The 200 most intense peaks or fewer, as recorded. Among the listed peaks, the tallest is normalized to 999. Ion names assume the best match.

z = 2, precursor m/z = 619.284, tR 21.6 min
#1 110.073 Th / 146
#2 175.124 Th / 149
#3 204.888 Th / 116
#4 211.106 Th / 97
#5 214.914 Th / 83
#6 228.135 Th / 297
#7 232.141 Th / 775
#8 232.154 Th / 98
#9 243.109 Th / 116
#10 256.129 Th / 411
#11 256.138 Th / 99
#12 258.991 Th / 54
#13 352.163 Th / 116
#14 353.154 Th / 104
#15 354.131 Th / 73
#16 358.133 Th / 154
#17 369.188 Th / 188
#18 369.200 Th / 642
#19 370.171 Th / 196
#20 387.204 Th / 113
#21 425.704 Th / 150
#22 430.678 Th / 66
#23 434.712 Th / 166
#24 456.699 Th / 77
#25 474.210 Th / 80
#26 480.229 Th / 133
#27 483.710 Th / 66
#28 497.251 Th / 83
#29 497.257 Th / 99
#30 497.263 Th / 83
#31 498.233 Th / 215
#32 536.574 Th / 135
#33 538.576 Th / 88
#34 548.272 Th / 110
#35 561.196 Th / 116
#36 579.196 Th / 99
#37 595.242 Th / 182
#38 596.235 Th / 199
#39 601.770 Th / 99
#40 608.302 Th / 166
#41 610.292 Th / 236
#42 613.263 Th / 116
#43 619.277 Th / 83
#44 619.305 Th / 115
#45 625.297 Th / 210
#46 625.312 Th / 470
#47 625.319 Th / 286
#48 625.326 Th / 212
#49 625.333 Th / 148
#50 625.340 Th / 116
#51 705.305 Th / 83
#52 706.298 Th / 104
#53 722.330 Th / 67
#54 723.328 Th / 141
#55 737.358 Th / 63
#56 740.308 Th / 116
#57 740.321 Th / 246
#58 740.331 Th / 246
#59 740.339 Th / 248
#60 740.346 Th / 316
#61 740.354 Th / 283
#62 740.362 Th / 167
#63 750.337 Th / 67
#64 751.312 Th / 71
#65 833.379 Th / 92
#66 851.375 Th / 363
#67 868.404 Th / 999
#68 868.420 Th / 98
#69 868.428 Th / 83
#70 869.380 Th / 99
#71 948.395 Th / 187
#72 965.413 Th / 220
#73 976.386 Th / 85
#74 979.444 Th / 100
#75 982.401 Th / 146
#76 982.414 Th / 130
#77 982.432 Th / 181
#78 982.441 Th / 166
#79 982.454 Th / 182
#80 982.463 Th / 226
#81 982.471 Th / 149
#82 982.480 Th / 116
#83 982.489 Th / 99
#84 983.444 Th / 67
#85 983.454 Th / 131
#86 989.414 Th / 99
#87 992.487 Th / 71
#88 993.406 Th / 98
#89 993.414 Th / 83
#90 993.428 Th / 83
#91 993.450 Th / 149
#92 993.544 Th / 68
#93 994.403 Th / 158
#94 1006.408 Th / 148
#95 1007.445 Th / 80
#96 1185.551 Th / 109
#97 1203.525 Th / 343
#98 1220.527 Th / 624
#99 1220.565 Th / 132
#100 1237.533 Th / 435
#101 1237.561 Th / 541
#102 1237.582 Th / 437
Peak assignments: 232.141 y2 +GR; 369.200 y3 +H; 497.257 y4 +Q; 625.319 y5 +Q; 740.346 y6 +D; 868.404 y7 +Q; 434.712 y7++; 982.441 y8 +N; 548.272 y9++ +L; 256.129 b2 +(fo)-NL; 370.171 b3 +N; 498.233 b4 +Q; 613.263 b5 +D; 869.380 b7 +QQ; 608.302 y5-NH3; 722.330 y6-H2O; 723.328 y6-NH3; 425.704 y7-H2O++; 965.413 y8-NH3; 352.163 b3-H2O; 480.229 b4-H2O; 595.242 b5-H2O; 596.235 b5-NH3; 851.375 b7-H2O; 989.414 b8-NH3; 228.135 a2; 610.292 p-H2O++; 110.073 immonium H
Best match: (fo)-NLNQDQQHGR (0.85)
Modified residues: formylation on the N-terminus; Chemical formula: C48H76N20O19; Bonds covered: 8 of 9; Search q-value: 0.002; Stretches of unproven order: G9-R10

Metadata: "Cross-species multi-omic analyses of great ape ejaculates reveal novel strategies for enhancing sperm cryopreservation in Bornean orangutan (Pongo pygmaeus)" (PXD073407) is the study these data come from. The study covers Pan troglodytes and Pongo pygmaeus. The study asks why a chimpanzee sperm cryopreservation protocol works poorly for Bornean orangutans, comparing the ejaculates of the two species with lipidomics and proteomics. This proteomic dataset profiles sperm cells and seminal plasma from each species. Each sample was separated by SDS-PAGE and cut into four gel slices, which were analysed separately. Sample details: material: seminal plasma. The peptides come from proteins digested with trypsin. Mass spectrometer used: Orbitrap Fusion.